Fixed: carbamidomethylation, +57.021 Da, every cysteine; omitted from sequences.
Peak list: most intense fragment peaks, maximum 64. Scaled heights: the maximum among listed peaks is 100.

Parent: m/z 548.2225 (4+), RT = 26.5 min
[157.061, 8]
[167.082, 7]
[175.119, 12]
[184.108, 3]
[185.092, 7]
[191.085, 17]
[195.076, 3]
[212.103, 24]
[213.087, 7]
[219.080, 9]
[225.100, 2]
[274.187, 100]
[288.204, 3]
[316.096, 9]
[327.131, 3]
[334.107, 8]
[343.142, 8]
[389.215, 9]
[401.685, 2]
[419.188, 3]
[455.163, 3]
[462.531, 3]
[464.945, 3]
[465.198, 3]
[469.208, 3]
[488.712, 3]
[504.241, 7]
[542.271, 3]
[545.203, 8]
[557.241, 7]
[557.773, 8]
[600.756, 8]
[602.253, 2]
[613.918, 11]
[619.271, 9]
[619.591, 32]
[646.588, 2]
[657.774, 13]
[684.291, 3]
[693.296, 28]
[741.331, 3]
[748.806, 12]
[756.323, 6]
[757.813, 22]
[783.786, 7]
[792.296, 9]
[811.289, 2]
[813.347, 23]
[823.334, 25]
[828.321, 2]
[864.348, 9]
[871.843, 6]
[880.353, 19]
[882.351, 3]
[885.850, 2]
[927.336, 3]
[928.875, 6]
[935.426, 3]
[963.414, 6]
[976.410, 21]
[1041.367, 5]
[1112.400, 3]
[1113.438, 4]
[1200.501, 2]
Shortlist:
1) MSDPNMEANSHYGHN[Deamidated]DDVR: 0.99
Modified residues: deamidation on N15; Chemical formula: C87H128N28O35S2; Calculated mass: 2188.8538 Da; Explained intensity: 80%; Protein: Platelet endothelial cell adhesion molecule (PECAM1, P16284); Residues: 652-670; Organism: Homo sapiens; Observed mass: 2188.861 Da; Residues whose order the peaks leave open: M1-S2
Interpreted peaks:
- y1, 175.119
- internal PN-CO, 184.108
- internal DP-CO, 185.092
- a2, 191.085
- internal PN, 212.103
- internal DP, 213.087
- b2, 219.080
- internal SH, 225.100
- y2, 274.187
- b3-H2O, 316.096
- internal DPN, 327.131
- b3, 334.107
- internal PNM, 343.142
- y3, 389.215
- y12+++, 462.531
- y16++++, 464.945
- y16++++ isotope, 465.198
- y8++, 488.712
- y4, 504.241
- b5, 545.203
- y9++, 557.241
- y10++, 600.756
- y5, 619.271
- y16+++, 619.591
- y11++, 657.774
- y12-H2O++, 684.291
- y12++, 693.296
- y13-H2O++, 748.806
- y6, 756.323
- y13++, 757.813
- y7, 813.347
- y14++, 823.334
- y15-NH3++, 871.843
- y15++, 880.353
- y16++, 928.875
- y8, 976.410
- y10, 1200.501

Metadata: Species of origin: Homo sapiens. Sample conditions: material: peripheral blood mononuclear cell nuclear extract; treatment: none (nuclear proteome); extract: nuclear extract, FASP digest; method: label-free, SAX fractionation; fraction: SAX pH 4. The protease used was trypsin. Peptides were fragmented with HCD.